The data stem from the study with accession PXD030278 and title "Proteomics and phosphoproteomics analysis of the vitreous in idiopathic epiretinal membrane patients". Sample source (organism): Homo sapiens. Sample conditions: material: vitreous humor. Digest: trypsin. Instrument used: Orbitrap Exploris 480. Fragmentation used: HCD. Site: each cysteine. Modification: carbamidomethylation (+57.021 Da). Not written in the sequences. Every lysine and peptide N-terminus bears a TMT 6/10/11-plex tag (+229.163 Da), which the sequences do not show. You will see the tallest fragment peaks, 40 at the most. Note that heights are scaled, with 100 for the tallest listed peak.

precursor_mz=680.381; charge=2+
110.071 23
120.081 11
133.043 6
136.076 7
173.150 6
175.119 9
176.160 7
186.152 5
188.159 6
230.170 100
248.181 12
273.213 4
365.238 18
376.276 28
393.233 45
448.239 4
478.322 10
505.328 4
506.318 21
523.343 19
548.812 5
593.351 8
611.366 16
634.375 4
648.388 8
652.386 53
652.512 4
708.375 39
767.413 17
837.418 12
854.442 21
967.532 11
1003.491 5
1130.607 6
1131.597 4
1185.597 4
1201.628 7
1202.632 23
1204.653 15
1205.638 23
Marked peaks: 120.081: immonium F, 136.076: immonium Y, 230.170: intact tag, 365.238: a1, 376.276: y1, 393.233: b1, 478.322: a2, 506.318: b2, 523.343: y2, 593.351: b3, 634.375: y3-H2O, 652.386: y3, 708.375: b4, 767.413: y4, 837.418: b5, 854.442: y5, 967.532: y6
Match: YISN[Deamidated]EFK
Confidence: 99%
Not ruled out: none
Mods: deamidation on N4
Elemental formula: C58[13C]8H100N10[15N]2O18
Bond coverage: 6 of 6
Protein match: Calsyntenin-1 (CLSTN1, O94985)